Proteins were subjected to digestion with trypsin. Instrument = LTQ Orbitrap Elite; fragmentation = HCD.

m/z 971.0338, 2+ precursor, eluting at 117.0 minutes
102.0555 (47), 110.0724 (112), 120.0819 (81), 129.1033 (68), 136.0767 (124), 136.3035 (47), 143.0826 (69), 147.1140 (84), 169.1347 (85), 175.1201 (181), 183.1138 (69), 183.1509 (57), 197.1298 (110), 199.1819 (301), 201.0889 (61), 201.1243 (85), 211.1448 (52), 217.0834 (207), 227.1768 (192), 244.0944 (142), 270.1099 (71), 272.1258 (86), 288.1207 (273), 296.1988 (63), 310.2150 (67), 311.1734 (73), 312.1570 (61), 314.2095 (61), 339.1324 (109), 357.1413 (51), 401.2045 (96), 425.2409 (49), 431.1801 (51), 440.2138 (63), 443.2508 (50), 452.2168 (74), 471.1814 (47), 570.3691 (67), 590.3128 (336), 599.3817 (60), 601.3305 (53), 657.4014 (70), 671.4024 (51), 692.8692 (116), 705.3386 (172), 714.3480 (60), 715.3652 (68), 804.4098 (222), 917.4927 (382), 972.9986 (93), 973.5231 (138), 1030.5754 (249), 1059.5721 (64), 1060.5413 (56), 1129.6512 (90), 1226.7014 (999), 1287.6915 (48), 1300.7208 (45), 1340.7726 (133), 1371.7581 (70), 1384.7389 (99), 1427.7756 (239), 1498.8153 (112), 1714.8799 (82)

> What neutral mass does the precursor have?
It is 1940.053 Da, since (m/z − 1.00728) × 2 gives that value.

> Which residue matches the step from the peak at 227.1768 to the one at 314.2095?
That is a gap of 87.0327, so it matches serine (S) (residue mass 87.0320).

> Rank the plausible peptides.
LISEASNPVILVDAC(cam)AIR
Confidence: 99%
Lower-ranked matches: nothing close

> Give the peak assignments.
102.0555 imm(E), 169.1347 int PV-CO, 175.1201 y1+, 183.1138 int IS-H2O, 197.1298 int PV, 199.1819 a2+, 201.0889 int EA, 201.1243 int IS, 217.0834 int SE, 227.1768 b2+, 270.1099 int SEA-H2O, 288.1207 int SEA, 296.1988 b3-H2O+, 310.2150 int PVI, 311.1734 int NPV, 314.2095 b3+, 401.2045 int ISEA, 425.2409 b4-H2O+, 443.2508 b4+, 590.3128 y5+, 705.3386 y6+, 715.3652 b7+, 804.4098 y7+, 917.4927 y8+, 1030.5754 y9+, 1129.6512 y10+, 1226.7014 y11+, 1427.7756 y13+, 1498.8153 y14+, 1714.8799 y16+
Probably co-isolated: AAELSVALQSTVDSPLNVK (2+), giving 143.0826 b2+, 147.1140 y1+, 272.1258 b3+, 570.3691 y5+, 657.4014 y6+, 1059.5721 y10+, 1300.7208 y12+, 1371.7581 y13+